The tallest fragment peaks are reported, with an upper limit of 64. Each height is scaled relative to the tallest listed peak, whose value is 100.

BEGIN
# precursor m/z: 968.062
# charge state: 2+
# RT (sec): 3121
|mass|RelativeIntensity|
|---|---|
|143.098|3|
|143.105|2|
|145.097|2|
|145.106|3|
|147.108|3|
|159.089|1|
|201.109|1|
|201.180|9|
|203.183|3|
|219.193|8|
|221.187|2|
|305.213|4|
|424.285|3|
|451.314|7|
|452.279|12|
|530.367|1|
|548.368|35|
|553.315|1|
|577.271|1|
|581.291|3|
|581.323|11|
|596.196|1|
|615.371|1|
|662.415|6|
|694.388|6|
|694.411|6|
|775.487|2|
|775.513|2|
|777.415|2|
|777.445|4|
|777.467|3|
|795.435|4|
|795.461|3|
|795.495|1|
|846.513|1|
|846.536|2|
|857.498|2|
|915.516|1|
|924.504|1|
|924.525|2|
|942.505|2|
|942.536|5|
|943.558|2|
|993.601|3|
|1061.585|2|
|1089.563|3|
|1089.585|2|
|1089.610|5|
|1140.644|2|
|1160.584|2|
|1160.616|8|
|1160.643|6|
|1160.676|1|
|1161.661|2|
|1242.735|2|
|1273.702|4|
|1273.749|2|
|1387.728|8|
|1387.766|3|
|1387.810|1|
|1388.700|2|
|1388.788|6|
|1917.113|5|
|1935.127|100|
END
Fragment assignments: 451.314 y_1 +K(itraq8), 548.368 y_2 +P, 662.415 y_3 +N, 775.487 y_4 +L, 846.536 y_5 +A, 993.601 y_6 +F, 452.279 b_1 +(itraq8)-F, 581.323 b_2 +E, 694.411 b_3 +L, 795.461 b_4 +T, 942.536 b_5 +F, 1089.585 b_6 +F, 1160.616 b_7 +A, 1273.702 b_8 +L, 1387.766 b_9 +N, 777.445 b_4-18, 924.504 b_5-18, 424.285 a_1, 1935.127 parent, 305.213 cleaved tag
Call: (itraq8)-FELTFFALNPK(itraq8) [99%]
Mods: an iTRAQ 8-plex tag on the N-terminus and an iTRAQ 8-plex tag on K11
Molecular formula: C80[13C]14H143N19[15N]2O22
Intensity explained: 65%
Bond coverage: 10 of 10
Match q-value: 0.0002

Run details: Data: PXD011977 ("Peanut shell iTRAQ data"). This one is from Arachis hypogaea. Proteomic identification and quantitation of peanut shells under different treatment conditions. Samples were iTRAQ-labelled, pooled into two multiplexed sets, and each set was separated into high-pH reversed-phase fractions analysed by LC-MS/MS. The sample: run type: fraction series; material: shell; extract: high-pH reversed-phase peptide fraction; itraq channels: mixed treatment conditions. Protease for the digest: trypsin. Data were collected on TripleTOF 5600.